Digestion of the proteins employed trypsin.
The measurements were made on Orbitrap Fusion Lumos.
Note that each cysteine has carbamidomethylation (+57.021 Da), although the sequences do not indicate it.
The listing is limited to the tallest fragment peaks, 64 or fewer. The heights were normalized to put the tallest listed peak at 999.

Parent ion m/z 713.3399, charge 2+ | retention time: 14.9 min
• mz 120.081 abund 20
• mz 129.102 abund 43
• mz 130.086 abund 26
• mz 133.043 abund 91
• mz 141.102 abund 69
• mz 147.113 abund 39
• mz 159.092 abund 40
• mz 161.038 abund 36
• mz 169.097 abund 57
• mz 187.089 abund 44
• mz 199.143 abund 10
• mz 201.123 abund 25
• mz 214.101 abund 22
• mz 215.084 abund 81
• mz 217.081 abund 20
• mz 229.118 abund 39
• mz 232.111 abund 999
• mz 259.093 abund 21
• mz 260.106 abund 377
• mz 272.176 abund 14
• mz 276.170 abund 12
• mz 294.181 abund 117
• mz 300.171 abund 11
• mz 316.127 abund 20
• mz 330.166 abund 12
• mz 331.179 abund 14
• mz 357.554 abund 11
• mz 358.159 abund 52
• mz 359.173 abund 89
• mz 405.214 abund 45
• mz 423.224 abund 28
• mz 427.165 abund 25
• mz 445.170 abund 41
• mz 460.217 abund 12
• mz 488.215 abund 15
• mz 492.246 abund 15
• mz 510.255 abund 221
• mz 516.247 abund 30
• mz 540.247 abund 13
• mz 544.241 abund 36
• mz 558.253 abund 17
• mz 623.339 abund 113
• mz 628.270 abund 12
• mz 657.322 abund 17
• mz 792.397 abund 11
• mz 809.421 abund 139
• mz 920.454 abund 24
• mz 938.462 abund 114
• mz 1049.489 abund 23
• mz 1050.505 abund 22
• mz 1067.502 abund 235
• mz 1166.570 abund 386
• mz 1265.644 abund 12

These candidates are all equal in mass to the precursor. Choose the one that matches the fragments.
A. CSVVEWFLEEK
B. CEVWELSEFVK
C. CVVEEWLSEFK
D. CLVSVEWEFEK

Candidate C. Series b and y, matched ions: 2 for A, 2 for B, 14 for C and 4 for D.

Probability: 0.99
What each peak is: y1 +K = 147.11 | y2 +F = 294.18 | y3 +E = 423.22 | y4 +S = 510.26 | y5 +L = 623.34 | y6 +W = 809.42 | y6^2+ = 405.21 | y7 +E = 938.46 | y8 +E = 1067.50 | y9 +V = 1166.57 | y10 +V = 1265.64 | b2 +CV = 260.11 | b3 +V = 359.17 | b4 +E = 488.22 | y1-H2O = 129.10 | y1-NH3 = 130.09 | y2-H2O = 276.17 | y4-H2O = 492.25 | y6-NH3 = 792.40 | y7-H2O = 920.45 | y8-H2O = 1049.49 | a1 = 133.04 | a2 = 232.11 | a3 = 331.18 | int VV = 199.14 | int LS = 201.12 | int SE = 217.08 | int VE = 229.12 | int EE = 259.09 | int WL-CO = 272.18 | int WL = 300.17 | int EW = 316.13 | int LSE = 330.17 | int VEE = 358.16 | int EEW = 445.17 | int EWLS = 516.25 | int VEEW = 544.24 | int EEWL = 558.25 | immonium F = 120.08 | immonium W = 159.09